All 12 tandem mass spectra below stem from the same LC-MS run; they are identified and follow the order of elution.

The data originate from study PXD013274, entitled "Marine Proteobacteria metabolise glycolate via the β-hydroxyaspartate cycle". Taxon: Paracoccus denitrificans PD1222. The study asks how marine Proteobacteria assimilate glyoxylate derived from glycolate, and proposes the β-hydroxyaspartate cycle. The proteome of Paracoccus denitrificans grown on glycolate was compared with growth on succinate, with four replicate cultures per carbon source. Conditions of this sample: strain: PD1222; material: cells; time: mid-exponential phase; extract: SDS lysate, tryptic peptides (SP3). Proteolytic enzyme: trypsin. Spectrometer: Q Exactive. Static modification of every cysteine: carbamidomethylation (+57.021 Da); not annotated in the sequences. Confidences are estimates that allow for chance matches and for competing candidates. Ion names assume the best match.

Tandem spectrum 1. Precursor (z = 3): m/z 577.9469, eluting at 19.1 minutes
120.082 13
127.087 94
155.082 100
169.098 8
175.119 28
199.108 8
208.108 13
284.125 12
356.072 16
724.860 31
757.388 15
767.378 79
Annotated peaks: y1+ = 175.119, y7+ = 767.378, y14++ = 724.860, b2+ = 155.082, b3+ = 284.125, a2+ = 127.087
Top candidate: GPEGGVAM(+15.99)LHPEHAGTR (high)
Modified residues: oxidation on M8; Formula: C72H114N24O24S; Protein match: Acylneuraminate cytidylyltransferase (Pden_0087, A1AY60)

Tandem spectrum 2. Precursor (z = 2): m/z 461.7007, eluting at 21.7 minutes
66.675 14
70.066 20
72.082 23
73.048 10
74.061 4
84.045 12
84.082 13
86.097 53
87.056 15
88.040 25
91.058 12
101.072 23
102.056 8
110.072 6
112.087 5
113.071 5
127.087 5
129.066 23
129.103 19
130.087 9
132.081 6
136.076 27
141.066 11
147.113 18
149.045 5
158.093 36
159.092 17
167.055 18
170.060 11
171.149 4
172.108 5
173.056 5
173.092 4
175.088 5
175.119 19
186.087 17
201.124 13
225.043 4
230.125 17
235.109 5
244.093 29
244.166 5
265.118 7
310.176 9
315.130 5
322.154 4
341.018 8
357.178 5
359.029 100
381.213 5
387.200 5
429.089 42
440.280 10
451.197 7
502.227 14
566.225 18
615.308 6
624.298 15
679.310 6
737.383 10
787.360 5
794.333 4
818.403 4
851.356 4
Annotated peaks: y1+ = 175.119, y2+ = 322.154, y3+ = 451.197, y4+ = 566.225, y5+ = 679.310, y6+ = 794.333, y7+ = 851.356, b2+ = 129.066, b3+ = 244.093, b4+ = 357.178, y1-NH3+ = 158.093, y3-CH4SO+ = 387.200, y4-CH4SO+ = 502.227, y5-CH4SO+ = 615.308, y7-CH4SO+ = 787.360, a2+ = 101.072, immonium E-H2O = 84.045, immonium L/I = 86.097, immonium D = 88.040, immonium E = 102.056, immonium R-NH3 = 112.087
Top candidate: AGDLDEM(+15.99)R (very high)
Modified residues: oxidation on M7; Formula: C35H59N11O16S; Protein match: Aminopyrimidine aminohydrolase (Pden_0035, A1AY08)

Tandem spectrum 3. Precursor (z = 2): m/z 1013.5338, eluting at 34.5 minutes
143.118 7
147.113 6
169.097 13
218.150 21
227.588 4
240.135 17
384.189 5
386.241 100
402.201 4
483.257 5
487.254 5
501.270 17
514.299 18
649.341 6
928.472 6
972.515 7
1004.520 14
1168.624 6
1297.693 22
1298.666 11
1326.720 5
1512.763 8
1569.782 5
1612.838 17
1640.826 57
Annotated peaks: y1+ = 147.113, y2+ = 218.150, y4+ = 386.241, y6+ = 514.299, y14+ = 1297.693, y14++ = 649.341, y20++ = 928.472, b5+ = 402.201, b6+ = 501.270, b10+ = 972.515, b12+ = 1168.624, b14+ = 1326.720, b16+ = 1512.763, b17+ = 1569.782, b18+ = 1640.826, b3-H2O+ = 240.135, b5-H2O+ = 384.189, b6-H2O+ = 483.257, a2+ = 143.118, a18+ = 1612.838, precursor-H2O++ = 1004.520, int. AP = 169.097
Top candidate: AVSGSVIDSRPVSAGEGAPAAK (very high)
Modified residues: none; Formula: C85H144N26O31; Protein match: Phage tail protein (Pden_1996, A1B3J4)

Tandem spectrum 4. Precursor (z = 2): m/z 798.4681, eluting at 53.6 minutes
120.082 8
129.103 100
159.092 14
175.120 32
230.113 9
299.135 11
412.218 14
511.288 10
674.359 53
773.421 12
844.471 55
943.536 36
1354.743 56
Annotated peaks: y1+ = 175.120, y7+ = 674.359, y8+ = 773.421, y9+ = 844.471, y10+ = 943.536, y14+ = 1354.743, int. PSN = 299.135, int. PSNL = 412.218, int. PSNLV = 511.288
Top candidate: LKPSNLVAVGAQVSGR (high)
Modified residues: none; Formula: C69H122N22O21

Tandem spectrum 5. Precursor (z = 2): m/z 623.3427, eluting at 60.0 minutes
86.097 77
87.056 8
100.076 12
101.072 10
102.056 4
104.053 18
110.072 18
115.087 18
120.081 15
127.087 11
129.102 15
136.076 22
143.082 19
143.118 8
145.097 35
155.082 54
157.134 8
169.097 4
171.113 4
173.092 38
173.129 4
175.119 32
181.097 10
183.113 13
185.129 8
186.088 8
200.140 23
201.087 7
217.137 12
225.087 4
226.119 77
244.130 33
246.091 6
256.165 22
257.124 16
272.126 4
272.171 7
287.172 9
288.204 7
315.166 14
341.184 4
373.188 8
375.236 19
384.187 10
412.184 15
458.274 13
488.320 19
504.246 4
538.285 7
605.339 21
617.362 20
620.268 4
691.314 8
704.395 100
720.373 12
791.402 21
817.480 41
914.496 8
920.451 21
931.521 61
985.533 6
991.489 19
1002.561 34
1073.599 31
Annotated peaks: y1+ = 175.119, y2+ = 288.204, y3+ = 375.236, y4+ = 488.320, y5+ = 617.362, y6+ = 704.395, y7+ = 817.480, y8+ = 931.521, y9+ = 1002.561, y10+ = 1073.599, b2+ = 173.092, b3+ = 244.130, b4+ = 315.166, y8-NH3+ = 914.496, y9-NH3+ = 985.533, b2-H2O+ = 155.082, b3-H2O+ = 226.119, b5-NH3+ = 412.184, a2+ = 145.097, a4+ = 287.172, int. AN = 186.088, int. AAN = 257.124, immonium L/I = 86.097, immonium N = 87.056, immonium E = 102.056
Top candidate: ATAANLSELSLR (very high)
Modified residues: none; Formula: C52H92N16O19; Protein match: Biotin synthesis protein BioG (Pden_2920, A1B660)
Further peaks fit a co-eluting peptide: AALAEADFPSVR/2 at m/z 623.82, with b2+ = 143.082, b3+ = 256.165, y4+ = 458.274, y5+ = 605.339, y6+ = 720.373, y7+ = 791.402, y8+ = 920.451, y9+ = 991.489

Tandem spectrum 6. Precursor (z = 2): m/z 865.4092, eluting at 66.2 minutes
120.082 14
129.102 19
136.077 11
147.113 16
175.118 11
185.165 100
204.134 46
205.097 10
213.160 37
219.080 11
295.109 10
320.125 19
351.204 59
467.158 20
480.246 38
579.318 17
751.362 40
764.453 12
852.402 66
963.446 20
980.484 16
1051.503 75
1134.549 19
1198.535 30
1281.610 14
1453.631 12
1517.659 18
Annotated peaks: y1+ = 147.113, y2+ = 204.134, y3+ = 351.204, y4+ = 480.246, y5+ = 579.318, y7+ = 751.362, y8+ = 852.402, y10+ = 1051.503, y11+ = 1198.535, y14+ = 1517.659, b2+ = 213.160, y1-H2O+ = 129.102, y9-NH3+ = 963.446, y11-CH4SO+ = 1134.549, y12-CH4SO+ = 1281.610, a2+ = 185.165, int. GF = 205.097, int. M(+15.99)A = 219.080, int. FM(+15.99) = 295.109, int. DGF = 320.125, int. DGFM(+15.99) = 467.158, immonium F = 120.082
Top candidate: VIDGFM(+15.99)AQTGDVEFGK (very high)
Modified residues: oxidation on M6; Formula: C76H116N18O26S; Protein match: Peptidyl-prolyl cis-trans isomerase (Pden_1916, A1B3B6)

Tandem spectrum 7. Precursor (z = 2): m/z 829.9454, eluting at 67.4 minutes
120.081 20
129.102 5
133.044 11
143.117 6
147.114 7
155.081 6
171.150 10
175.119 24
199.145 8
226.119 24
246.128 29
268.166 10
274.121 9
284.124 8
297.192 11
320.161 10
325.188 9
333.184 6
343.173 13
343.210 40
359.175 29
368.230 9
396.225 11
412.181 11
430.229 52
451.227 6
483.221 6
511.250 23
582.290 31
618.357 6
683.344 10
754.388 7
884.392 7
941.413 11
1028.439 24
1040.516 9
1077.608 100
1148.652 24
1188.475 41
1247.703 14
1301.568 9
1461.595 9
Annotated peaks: y1+ = 175.119, y3+ = 343.210, y7+ = 683.344, y8+ = 754.388, y11+ = 1077.608, y12+ = 1148.652, y13+ = 1247.703, b3+ = 284.124, b5+ = 412.181, b6+ = 511.250, b7+ = 582.290, int. PG = 155.081, int. PGA = 226.119, int. VAP = 268.166, int. PGAV = 325.188, int. PGAVA = 396.225
Top candidate: ADPGAVAPILAPAGDPAR (high)
Modified residues: none; Formula: C73H119N21O23; Protein match: EamA domain-containing protein (Pden_1274, A1B1I5)
Further peaks fit a co-eluting peptide: VVCICSGGNFDFER/2 at m/z 830.37, with b2+ = 199.145, b3+ = 359.175, y3+ = 451.227, y7+ = 884.392, y8+ = 941.413, y9+ = 1028.439, y10+ = 1188.475, y12+ = 1461.595

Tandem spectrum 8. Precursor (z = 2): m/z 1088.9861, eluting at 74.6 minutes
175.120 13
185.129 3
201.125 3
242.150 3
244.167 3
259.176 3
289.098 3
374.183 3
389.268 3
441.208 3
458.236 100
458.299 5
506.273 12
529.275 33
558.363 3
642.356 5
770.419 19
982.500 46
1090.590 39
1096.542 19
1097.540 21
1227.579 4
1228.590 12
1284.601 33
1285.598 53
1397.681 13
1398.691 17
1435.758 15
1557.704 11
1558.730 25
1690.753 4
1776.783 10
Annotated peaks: y1+ = 175.120, y4+ = 458.236, y5+ = 529.275, y6+ = 642.356, y7+ = 770.419, y9+ = 982.500, y10+ = 1096.542, y11+ = 1227.579, y12+ = 1284.601, y13+ = 1397.681, y14+ = 1557.704, b2+ = 185.129, b3+ = 242.150, y4-NH3+ = 441.208, int. AGC = 289.098, y10+ isotope = 1097.540, y13+ isotope = 1398.691
Top candidate: LAGCSMCLGMNPDQLAPGER (very high)
Modified residues: only the fixed ones; Formula: C87H145N27O30S4; Protein match: 3-isopropylmalate dehydratase large subunit (leuC, A1B513)

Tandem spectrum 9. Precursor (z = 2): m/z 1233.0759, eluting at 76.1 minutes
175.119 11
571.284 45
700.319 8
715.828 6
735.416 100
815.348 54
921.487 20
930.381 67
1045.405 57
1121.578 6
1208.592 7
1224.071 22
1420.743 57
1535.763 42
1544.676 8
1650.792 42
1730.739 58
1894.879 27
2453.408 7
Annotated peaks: y1+ = 175.119, y6+ = 735.416, y8+ = 921.487, y10+ = 1121.578, y11+ = 1208.592, y13+ = 1420.743, y14+ = 1535.763, y15+ = 1650.792, y17+ = 1894.879, b5+ = 571.284, b6+ = 700.319, b7+ = 815.348, b8+ = 930.381, b9+ = 1045.405, b14+ = 1544.676, b16+ = 1730.739, precursor-H2O++ = 1224.071
Top candidate: IGREDEDDDIVSAEADQALFTR (high)
Modified residues: none; Formula: C102H161N29O42; Protein match: Transcription antitermination protein NusB (nusB, A1B2A9)

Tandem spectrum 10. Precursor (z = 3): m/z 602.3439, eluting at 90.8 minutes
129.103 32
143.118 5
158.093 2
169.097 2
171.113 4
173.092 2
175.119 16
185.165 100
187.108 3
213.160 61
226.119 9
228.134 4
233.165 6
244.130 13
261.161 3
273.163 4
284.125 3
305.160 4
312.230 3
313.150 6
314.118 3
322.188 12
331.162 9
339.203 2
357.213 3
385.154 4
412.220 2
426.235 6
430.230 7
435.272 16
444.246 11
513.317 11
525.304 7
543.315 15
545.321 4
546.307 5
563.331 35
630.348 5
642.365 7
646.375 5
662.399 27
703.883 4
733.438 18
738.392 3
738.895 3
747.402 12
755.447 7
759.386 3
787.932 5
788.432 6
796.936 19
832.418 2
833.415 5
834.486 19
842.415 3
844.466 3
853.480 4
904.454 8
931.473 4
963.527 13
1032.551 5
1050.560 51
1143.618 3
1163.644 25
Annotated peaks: y1+ = 175.119, y2+ = 322.188, y3+ = 435.272, y4+ = 563.331, y5+ = 662.399, y6+ = 733.438, y7+ = 834.486, y8+ = 963.527, y9+ = 1050.560, y10+ = 1163.644, y11++ = 646.375, y12++ = 703.883, y13++ = 747.402, y14++ = 796.936, y15++ = 853.480, b2+ = 213.160, b3+ = 312.230, b11+ = 1143.618, y1-NH3+ = 158.093, y2-NH3+ = 305.160, y4-H2O+ = 545.321, y4-NH3+ = 546.307, y9-H2O+ = 1032.551, y13-H2O++ = 738.392, y13-NH3++ = 738.895, y14-H2O++ = 787.932, y15-H2O++ = 844.466, a2+ = 185.165, int. AV-CO = 143.118, int. VS-H2O = 169.097, int. AV = 171.113, int. TA = 173.092, int. VS = 187.108, int. VQ = 228.134, int. IF-CO = 233.165, int. DK = 244.130, int. IF = 261.161, int. SDK-H2O = 313.150, int. SDK = 331.162, int. DKL = 357.213, int. VSDK = 430.230, int. SDKL = 444.246, y14-H2O++ isotope = 788.432
Top candidate: VLVSDKLSETAVQIFR (very high)
Modified residues: none; Formula: C81H137N21O25; Protein match: D-3-phosphoglycerate dehydrogenase (Pden_0814, A1B082)

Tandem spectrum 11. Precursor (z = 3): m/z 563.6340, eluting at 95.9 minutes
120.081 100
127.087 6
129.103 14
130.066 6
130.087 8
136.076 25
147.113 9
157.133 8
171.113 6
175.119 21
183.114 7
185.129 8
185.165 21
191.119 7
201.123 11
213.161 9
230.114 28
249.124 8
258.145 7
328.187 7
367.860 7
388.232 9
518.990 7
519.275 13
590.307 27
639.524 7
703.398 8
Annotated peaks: y1+ = 175.119, y4+ = 388.232, y5+ = 519.275, y6+ = 590.307, y7+ = 703.398, b2+ = 213.161, b3+ = 328.187, a2+ = 185.165, int. GTA = 230.114
Top candidate: IVDIGCGTAVLAMAAAR (high)
Modified residues: only the fixed ones; Formula: C71H125N21O22S2; Protein match: Ribosomal protein L11 methyltransferase (prmA, A1AZP0)

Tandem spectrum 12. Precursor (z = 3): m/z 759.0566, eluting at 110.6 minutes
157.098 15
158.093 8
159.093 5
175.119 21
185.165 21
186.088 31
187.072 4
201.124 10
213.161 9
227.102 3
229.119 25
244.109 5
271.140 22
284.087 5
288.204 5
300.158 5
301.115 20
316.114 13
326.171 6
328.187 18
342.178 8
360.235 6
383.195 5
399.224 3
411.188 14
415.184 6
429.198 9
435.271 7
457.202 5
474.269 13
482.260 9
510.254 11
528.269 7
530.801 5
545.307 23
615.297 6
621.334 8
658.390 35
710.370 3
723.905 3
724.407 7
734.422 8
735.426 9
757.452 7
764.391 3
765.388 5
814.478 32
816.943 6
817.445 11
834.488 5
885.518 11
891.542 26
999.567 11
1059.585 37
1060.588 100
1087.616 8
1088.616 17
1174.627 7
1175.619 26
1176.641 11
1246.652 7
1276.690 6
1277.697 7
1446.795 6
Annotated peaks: y1+ = 175.119, y4+ = 474.269, y5+ = 545.307, y6+ = 658.390, y7+ = 757.452, y8+ = 814.478, y9+ = 885.518, y10+ = 999.567, y14++ = 710.370, b2+ = 229.119, b3+ = 328.187, b4+ = 399.224, b6+ = 615.297, y1-NH3+ = 158.093, y16-H2O++ = 765.388, a2+ = 201.124, int. GAG = 186.088, int. EVA = 300.158, int. GAGD = 301.115, int. NAGV = 342.178, int. EVAD = 415.184
Top candidate: VEVADTIGAGDTFNAGVLAALDR (very high)
Modified residues: none; Formula: C98H159N27O35; Protein match: PfkB domain protein (Pden_2946, A1B686)